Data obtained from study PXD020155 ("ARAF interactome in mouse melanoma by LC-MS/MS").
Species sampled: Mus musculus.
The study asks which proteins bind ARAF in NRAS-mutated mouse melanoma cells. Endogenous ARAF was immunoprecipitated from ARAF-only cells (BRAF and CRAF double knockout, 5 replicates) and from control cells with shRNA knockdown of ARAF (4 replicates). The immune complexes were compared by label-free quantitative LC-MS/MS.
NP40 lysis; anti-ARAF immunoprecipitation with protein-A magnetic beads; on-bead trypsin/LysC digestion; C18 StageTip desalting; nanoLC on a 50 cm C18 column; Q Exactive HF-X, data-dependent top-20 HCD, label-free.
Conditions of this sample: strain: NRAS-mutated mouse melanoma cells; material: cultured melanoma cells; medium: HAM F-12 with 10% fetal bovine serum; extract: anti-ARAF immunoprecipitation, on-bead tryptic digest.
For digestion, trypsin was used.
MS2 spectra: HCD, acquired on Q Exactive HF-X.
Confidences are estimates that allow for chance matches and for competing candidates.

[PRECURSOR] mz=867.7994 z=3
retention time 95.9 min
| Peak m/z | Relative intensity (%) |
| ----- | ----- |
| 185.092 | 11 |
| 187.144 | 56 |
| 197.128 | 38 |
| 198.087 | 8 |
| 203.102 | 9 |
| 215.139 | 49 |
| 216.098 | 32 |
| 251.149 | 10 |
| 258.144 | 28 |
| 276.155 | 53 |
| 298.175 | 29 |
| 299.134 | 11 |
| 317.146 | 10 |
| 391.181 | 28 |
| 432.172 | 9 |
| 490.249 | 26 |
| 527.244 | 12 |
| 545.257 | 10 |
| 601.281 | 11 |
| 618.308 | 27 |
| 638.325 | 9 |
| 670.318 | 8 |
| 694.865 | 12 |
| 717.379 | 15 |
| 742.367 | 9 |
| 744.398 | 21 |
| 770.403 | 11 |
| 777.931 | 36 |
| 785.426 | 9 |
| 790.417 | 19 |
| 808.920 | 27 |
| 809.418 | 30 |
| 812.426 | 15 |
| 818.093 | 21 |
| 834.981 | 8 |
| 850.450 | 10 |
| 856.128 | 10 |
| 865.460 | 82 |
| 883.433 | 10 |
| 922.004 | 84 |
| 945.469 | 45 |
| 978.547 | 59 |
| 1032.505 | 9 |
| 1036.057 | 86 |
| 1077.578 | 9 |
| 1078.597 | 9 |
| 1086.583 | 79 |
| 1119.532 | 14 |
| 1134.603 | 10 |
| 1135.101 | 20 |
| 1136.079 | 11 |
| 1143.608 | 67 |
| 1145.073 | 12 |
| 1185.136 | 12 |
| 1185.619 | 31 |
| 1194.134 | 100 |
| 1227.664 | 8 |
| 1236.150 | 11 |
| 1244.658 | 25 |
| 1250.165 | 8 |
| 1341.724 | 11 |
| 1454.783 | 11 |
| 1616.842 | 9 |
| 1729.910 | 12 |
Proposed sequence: LTTNTDLILEVLRSSPMVQVDEK
Match confidence: 0.99
Chemical formula: C112H193N29O39S; Calculated mass: 2600.3731 Da; Precursor error: +1.2 ppm; Cleavages seen: 20 of 22; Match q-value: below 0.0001; Protein: La-related protein 4 (Larp4, Q8BWW4); Species: Mus musculus
Annotated peaks: 185.092 (internal-SP) | 187.144 (a2) | 197.128 (b2-H2O) | 198.087 (internal-TN-H2O) | 203.102 (internal-TT) | 215.139 (b2) | 216.098 (internal-TN) | 258.144 (y2-H2O) | 276.155 (y2) | 298.175 (b3-H2O) | 299.134 (internal-TTN-H2O) | 317.146 (internal-TTN) | 391.181 (y3) | 432.172 (internal-TNTD) | 490.249 (y4) | 601.281 (y5-NH3) | 618.308 (y5) | 638.325 (y11(2+)) | 694.865 (y12(2+)) | 717.379 (y6) | 742.367 (b7-NH3) | 744.398 (y13(2+)) | 808.920 (y14(2+)) | 809.418 (y14(2+)+i) | 865.460 (y15(2+)) | 922.004 (y16(2+)) | 945.469 (y8) | 978.547 (y17(2+)) | 1032.505 (y9) | 1036.057 (y18(2+)) | 1077.578 (y19-H2O(2+)) | 1086.583 (y19(2+)) | 1119.532 (y10) | 1134.603 (y20-H2O(2+)) | 1135.101 (y20-NH3(2+)) | 1143.608 (y20(2+)) | 1185.136 (y21-H2O(2+)) | 1185.619 (y21-NH3(2+)) | 1194.134 (y21(2+)) | 1236.150 (y22-NH3(2+)) | 1244.658 (y22(2+)) | 1616.842 (y14) | 1729.910 (y15)